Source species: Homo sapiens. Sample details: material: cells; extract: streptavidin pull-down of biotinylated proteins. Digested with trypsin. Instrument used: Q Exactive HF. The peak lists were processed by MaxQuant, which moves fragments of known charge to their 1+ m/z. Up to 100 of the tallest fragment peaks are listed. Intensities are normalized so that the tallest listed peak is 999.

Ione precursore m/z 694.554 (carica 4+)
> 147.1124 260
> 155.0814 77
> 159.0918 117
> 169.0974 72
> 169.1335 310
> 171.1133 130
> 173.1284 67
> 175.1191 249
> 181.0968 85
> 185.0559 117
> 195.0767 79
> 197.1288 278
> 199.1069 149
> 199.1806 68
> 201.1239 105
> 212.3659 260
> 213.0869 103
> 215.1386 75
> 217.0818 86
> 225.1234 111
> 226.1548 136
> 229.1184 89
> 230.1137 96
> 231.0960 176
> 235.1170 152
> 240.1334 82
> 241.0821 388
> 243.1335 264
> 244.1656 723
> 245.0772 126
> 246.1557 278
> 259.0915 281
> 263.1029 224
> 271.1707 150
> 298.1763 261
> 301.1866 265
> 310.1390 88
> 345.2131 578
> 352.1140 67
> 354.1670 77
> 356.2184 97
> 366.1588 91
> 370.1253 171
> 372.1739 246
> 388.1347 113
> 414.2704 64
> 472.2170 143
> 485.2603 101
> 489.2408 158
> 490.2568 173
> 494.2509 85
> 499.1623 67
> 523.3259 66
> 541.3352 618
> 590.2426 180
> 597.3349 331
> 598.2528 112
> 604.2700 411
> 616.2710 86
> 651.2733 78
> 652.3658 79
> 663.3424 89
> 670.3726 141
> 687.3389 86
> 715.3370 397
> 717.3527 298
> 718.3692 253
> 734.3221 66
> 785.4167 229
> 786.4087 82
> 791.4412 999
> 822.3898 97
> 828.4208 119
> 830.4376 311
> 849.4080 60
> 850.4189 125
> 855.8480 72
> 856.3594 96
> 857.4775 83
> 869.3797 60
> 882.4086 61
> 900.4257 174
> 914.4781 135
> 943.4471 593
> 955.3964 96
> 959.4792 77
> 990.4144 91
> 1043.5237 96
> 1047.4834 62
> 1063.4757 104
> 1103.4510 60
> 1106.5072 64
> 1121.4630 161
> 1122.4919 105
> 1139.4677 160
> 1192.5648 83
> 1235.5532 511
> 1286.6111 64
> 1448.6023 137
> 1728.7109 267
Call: EEEEEKPHMPTEFDFDDEPVTPK - 99%
PTMs: none
Theoretical neutral mass: 2774.1905 Da
Intensity explained: 32%
Bond coverage: 10 of 22
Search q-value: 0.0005
Source protein: PAXIP1-associated glutamate-rich protein 1 (PAGR1, Q9BTK6)
Protein's organism: Homo sapiens
Measured neutral mass: 2774.187 Da
Residues the ladder does not order: E4-M9, P10-D14, P19-V20
Ions assigned:
mz,ion
147.11,y(1)
226.15,y(2)-H2O
231.10,a(2)
241.08,b(2)-H2O
244.17,y(2)
259.09,b(2)
271.17,y(5)++
298.18,internal PVT
345.21,y(3)
366.16,internal PHM
370.13,b(3)-H2O
388.13,b(3)
494.25,internal KPHM
499.16,b(4)-H2O
523.33,y(5)-H2O
541.34,y(5)
590.24,internal PTEFD
652.37,y(6)-H2O
670.37,y(6)
855.85,b(14)-H2O++
882.41,y(8)-H2O
900.43,y(8)
990.41,b(8)-H2O
1121.46,b(9)-H2O
1139.47,b(9)
1448.60,b(12)-H2O
1728.71,b(14)